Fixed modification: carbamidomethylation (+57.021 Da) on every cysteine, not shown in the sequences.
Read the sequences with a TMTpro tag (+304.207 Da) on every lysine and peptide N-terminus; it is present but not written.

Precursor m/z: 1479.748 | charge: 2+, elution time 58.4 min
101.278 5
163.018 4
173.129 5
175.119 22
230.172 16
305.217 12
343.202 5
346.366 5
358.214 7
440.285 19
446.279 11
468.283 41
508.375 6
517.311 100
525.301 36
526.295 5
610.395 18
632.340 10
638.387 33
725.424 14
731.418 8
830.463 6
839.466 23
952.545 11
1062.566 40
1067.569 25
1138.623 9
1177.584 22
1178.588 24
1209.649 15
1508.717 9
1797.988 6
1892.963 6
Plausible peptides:
1) YGISNLDAAIEGASDDMTVVDAASLR (secure, 99%)
Modifications: only the fixed ones; Elemental formula: C119[13C]7H205N31[15N]2O46S; Theoretical neutral mass: 2957.4613 Da; Cleavages seen: 17 of 25; Measured neutral mass: 2957.481 Da
Fragment ions:
y5	517.311
b1	468.283
y10	1062.566
b2	525.301
b3	638.387
b7	1067.569
y11 M+1	1178.588
b5	839.466
y11	1177.584
y1	175.119
a1	440.285
a3	610.395
b9	1209.649
b4	725.424
intact tag	305.217
y4	446.279
b6	952.545
y6	632.340
b8	1138.623
y7	731.418
y3-17	358.214
y8	830.463
int AASL	343.202

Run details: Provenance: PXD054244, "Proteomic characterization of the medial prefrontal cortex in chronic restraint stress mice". Species of origin: Mus musculus. Sample conditions: material: medial prefrontal cortex. Proteolysis was carried out with trypsin. Source instrument: Orbitrap Fusion Lumos.